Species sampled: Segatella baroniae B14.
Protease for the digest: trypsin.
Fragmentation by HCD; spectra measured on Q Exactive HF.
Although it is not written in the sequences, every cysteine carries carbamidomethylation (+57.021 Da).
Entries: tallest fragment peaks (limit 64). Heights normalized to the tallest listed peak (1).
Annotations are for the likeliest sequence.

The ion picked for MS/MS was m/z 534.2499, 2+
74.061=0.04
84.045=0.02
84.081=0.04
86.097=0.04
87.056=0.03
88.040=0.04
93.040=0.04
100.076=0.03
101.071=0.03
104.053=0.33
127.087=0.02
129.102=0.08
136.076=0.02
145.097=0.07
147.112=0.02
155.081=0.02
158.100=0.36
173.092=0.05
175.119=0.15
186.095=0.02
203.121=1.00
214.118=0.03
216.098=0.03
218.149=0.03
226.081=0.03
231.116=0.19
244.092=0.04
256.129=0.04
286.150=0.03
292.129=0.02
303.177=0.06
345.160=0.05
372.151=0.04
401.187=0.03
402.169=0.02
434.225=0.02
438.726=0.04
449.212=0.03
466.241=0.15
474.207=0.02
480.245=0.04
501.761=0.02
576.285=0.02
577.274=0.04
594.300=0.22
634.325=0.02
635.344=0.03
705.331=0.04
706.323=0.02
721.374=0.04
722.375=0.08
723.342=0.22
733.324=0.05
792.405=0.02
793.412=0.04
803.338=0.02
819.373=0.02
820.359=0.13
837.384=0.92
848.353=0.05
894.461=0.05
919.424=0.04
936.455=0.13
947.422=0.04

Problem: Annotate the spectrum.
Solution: y1 +R at 175.119, y2 +Q at 303.177, y3 +Y at 466.241, y4 +Q at 594.300, y5 +E at 723.342, y6 +N at 837.384, y7 +V at 936.455, b2 +MV at 231.116, b3 +N at 345.160, b4 +E at 474.207, y2-NH3 at 286.150, y3-NH3 at 449.212, y4-H2O at 576.285, y4-NH3 at 577.274, y5-H2O at 705.331, y5-NH3 at 706.323, y6-H2O at 819.373, y6-NH3 at 820.359, y7-NH3 at 919.424, a2 at 203.121, VN internal at 214.118, NE-CO internal at 216.098, NE-H2O internal at 226.081, NE internal at 244.092, QY internal at 292.129, NEQ internal at 372.151, imm E-H2O at 84.045, imm N at 87.056, imm Q at 101.071, imm M at 104.053, imm Y at 136.076

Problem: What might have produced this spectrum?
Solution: MVNEQYQR (prob. 99%)

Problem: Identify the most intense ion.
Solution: The m/z 203.121 peak is a2, meaning the first 2 residues (MV), charge 1+, minus CO.